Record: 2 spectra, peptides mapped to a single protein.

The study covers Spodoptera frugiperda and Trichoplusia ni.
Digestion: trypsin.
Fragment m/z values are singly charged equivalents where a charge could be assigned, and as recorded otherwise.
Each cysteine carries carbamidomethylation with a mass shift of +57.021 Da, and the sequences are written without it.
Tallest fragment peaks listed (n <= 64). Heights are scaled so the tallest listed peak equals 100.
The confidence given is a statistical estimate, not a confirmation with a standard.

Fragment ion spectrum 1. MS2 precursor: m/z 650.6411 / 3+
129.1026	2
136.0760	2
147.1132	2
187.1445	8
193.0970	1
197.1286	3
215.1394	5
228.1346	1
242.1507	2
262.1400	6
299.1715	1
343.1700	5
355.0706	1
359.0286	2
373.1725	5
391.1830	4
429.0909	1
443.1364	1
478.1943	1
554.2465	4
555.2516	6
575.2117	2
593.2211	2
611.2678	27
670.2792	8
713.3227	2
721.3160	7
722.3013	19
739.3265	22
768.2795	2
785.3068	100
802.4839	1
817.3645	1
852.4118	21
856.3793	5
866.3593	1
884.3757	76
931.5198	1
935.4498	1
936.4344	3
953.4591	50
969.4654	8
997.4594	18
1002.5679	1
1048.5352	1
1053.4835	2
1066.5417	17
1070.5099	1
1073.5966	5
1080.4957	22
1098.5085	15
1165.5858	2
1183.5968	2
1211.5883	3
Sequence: RGEPDDDVITIQGYEDK (prob. 99%)
Peak annotations: y1-H2O = 129.1026 | Y immonium = 136.0760 | y1 = 147.1132 | int(IT-CO) = 187.1445 | int(IT-H2O) = 197.1286 | int(IT) = 215.1394 | int(IQ) = 242.1507 | y2 = 262.1400 | int(IQG) = 299.1715 | b3 = 343.1700 | y3-H2O = 373.1725 | y3 = 391.1830 | int(QGYE) = 478.1943 | y4 = 554.2465 | b5 = 555.2516 | y5 = 611.2678 | b6 = 670.2792 | y6-H2O = 721.3160 | y6-NH3 = 722.3013 | y6 = 739.3265 | b7-NH3 = 768.2795 | b7 = 785.3068 | y7 = 852.4118 | a8 = 856.3793 | b8-H2O = 866.3593 | b8 = 884.3757 | y8-H2O = 935.4498 | y8-NH3 = 936.4344 | y8 = 953.4591 | a9 = 969.4654 | b9 = 997.4594 | y9-H2O = 1048.5352 | y9 = 1066.5417 | a10 = 1070.5099 | b10-H2O = 1080.4957 | b10 = 1098.5085 | a11 = 1183.5968 | b11 = 1211.5883

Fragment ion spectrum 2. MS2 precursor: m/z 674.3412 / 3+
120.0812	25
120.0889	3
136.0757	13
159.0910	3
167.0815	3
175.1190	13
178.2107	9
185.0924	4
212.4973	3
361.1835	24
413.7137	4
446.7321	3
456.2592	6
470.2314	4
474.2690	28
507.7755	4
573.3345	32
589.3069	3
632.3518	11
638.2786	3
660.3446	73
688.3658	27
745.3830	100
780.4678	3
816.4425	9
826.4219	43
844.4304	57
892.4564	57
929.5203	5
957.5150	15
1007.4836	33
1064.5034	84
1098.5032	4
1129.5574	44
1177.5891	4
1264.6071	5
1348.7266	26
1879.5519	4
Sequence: YTRPAAPSLGDFGDVLGER (prob. 99%)
Peak annotations: F immonium = 120.0812 | Y immonium = 136.0757 | int(PS-H2O) = 167.0815 | y1 = 175.1190 | int(PS) = 185.0924 | y3 = 361.1835 | b8-H2O++ = 413.7137 | y8++ = 446.7321 | y4-H2O = 456.2592 | y4 = 474.2690 | b10++ = 507.7755 | y5 = 573.3345 | b5 = 589.3069 | a6 = 632.3518 | b6 = 660.3446 | y6 = 688.3658 | y7 = 745.3830 | a8 = 816.4425 | b8-H2O = 826.4219 | b8 = 844.4304 | y8 = 892.4564 | a9 = 929.5203 | b9 = 957.5150 | y9 = 1007.4836 | y10 = 1064.5034 | b11 = 1129.5574 | y11 = 1177.5891 | y12 = 1264.6071

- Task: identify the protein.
  Vigilin-like (LOC113506981, A0A7E5WZK8, Trichoplusia ni).

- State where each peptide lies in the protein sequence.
  RGEPDDDVITIQGYEDK (1067-1083), YTRPAAPSLGDFGDVLGER (1177-1195).

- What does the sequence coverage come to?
  3% of the protein: 36 of 1263 residues.